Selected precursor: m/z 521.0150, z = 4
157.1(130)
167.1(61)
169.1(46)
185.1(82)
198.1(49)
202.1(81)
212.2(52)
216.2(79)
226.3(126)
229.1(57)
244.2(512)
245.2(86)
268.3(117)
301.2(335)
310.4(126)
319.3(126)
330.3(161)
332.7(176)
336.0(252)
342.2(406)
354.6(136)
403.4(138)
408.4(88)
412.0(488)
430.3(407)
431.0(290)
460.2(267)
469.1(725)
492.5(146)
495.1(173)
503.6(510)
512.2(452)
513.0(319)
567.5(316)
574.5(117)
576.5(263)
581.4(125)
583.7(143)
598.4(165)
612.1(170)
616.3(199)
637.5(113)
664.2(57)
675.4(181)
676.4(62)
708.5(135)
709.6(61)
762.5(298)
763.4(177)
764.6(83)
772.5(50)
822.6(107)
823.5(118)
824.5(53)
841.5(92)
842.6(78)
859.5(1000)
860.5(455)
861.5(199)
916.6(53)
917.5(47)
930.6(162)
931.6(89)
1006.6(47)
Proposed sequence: RK[+57.0215]PPTANNSQAPSTNSEPK (confidence 0.70)
Measured neutral mass: 2080.031 Da
Peak labels: y8 (859.5) | b8 2+ (469.1) | y2 (244.2) | b14 3+ or b9-H2O 2+ (503.6) | b7 2+ (412.0) | y8 isotope (860.5) | b9 2+ (512.2) | y8 2+ (430.3) | b9 3+ or b2 (342.2) | b10-H2O 2+ (567.5) | y7 (762.5) | y4 (460.2) | b10 2+ (576.5) | y6 (675.4) | y7 isotope (763.4) | b11 2+ (612.1) | y9 (930.6) | b6 (708.5) | b5 2+ (319.3) | y5 (574.5) | b5 (637.5) | y8-H2O (841.5) | y9 isotope (931.6) | y6 isotope (676.4) | b6 isotope (709.6) | b9-NH3 (1006.6)

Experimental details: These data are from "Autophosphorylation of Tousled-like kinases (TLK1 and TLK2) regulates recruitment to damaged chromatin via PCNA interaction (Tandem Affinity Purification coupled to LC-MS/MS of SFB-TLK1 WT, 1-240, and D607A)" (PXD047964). The sample comes from Homo sapiens. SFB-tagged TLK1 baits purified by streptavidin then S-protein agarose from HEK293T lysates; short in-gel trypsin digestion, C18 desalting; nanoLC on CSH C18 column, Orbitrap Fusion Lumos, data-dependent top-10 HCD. The sample: strain: HEK293T; material: cells; treatment: tandem affinity purification with SFB-TLK1 bait; extract: streptavidin and S-protein affinity purified complexes. Digestion: trypsin. The measurements were made on Orbitrap Fusion Lumos. Low-resolution MS/MS; allow 0.5 m/z on fragment masses.